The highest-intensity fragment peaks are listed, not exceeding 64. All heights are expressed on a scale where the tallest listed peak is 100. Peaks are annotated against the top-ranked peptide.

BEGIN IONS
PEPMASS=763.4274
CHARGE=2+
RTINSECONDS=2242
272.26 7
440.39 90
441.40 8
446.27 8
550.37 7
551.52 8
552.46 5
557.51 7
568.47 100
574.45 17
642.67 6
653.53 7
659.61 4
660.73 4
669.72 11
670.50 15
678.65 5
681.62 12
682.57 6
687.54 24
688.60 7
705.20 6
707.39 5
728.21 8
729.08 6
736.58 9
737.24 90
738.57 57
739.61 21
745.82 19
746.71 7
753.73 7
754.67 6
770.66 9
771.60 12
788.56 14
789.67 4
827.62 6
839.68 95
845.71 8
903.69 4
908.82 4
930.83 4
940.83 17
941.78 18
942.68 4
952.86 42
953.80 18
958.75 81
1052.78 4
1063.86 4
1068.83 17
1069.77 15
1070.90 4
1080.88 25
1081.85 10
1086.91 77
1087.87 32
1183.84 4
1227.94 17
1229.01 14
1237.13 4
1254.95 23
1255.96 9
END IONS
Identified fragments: y2 272.26 | y4 440.39 | y5 568.47 | y6 681.62 | y7 738.57 | y8 839.68 | y9 952.86 | y10 1080.88 | y11 1227.94 | y12++ 678.65 | b4 446.27 | b5 574.45 | b6 687.54 | b7 788.56 | b8 845.71 | b9 958.75 | b10 1086.91 | b11 1183.84 | b12 1254.95 | y5-H2O 550.37 | y5-NH3 551.52 | y10-NH3 1063.86 | b5-NH3 557.51 | b6-NH3 670.50 | b7-H2O 770.66 | b7-NH3 771.60 | b8-H2O 827.62 | b9-H2O 940.83 | b9-NH3 941.78 | b10-H2O 1068.83 | a6 659.61 | a9 930.83 | b6-H2O or y12-H2O++ 669.72 | y4 M+1 441.40 | y6 M+1 682.57 | b6 M+1 688.60 | y7 M+1 739.61 | b7 M+1 789.67 | b9-NH3 M+1 942.68 | y9 M+1 953.80 | y10 M+1 1081.85 | b10 M+1 1087.87 | y11 M+1 1229.01 | b12 M+1 1255.96
Proposed sequence: LGQFQLTGIQPAPR
Assignment confidence: 0.99
PTMs: none
Molecular formula: C69H112N20O19
Explained intensity: 82%
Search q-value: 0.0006
Protein match: Chaperone protein DnaK (dnaK, Q6MT06)
Position in protein: 426-439
Observed mass: 1524.840 Da

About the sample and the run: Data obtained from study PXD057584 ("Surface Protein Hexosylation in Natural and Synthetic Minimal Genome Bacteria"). The study covers Mycoplasmoides genitalium G37 and Mycoplasma mycoides subsp. capri str. GM12. The study tests whether the surface protein hexosylation system, which uses hexoses cleaved from exogenous oligosaccharides, is conserved in minimal-genome mycoplasmas, including the synthetic minimal bacterium JCVI-Syn3A. Membrane-enriched proteins were digested and analysed by LC-MS/MS to find hexosylated peptides and sites. Experimental condition: strain: JCVI-Syn3A; material: membrane-enriched cell fraction; genotype: synthetic minimal genome; medium: SP4 medium with 3 mg/mL maltose; time: stationary phase; extract: trypsin/Lys-C digest, C18 cleanup. Proteins were cut into peptides with trypsin. Tandem mass spectra were obtained on LTQ Orbitrap Velos Pro. The fragment scans are low resolution (about ±0.5 m/z).